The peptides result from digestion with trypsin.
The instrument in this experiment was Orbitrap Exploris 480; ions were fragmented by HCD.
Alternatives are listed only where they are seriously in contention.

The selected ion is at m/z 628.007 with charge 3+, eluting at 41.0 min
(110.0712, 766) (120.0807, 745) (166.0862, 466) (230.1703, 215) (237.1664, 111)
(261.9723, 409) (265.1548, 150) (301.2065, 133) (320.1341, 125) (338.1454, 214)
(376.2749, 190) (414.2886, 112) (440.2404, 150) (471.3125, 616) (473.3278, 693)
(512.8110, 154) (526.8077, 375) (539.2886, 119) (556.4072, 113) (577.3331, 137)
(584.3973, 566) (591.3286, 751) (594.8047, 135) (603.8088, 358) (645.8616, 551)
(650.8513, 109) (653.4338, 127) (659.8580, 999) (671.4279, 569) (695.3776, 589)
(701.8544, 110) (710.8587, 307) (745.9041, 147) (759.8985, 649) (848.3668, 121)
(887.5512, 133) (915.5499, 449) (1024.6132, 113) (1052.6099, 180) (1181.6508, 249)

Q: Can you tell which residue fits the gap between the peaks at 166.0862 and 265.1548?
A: The spacing comes out at 99.0686. That corresponds to valine (V), residue mass 99.0684.

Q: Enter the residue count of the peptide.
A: A total of 15 residues.

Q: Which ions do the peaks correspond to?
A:
110.07	immonium H
120.08	immonium F
166.09	y1+
230.17	tag ion
265.15	y2+
301.21	b1+
320.13	int EHA-H2O
338.15	int EHA
414.29	b2+
471.31	b3+
526.81	b8++
584.40	b4+
591.33	b9++
650.85	b10-H2O++
659.86	b10++
671.43	b5+
695.38	b11++
759.90	b12++
887.55	a7+
915.55	b7+
1024.61	a8+
1052.61	b8+
1181.65	b9+

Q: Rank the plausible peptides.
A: [TMT6plex]-ALGISPFHEHAEVVF - near certain, 99%

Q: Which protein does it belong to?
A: Transthyretin (TTR, P02766), residues 101 to 115.

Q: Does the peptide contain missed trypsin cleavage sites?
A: Zero missed sites.

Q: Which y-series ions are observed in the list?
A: y1 and y2.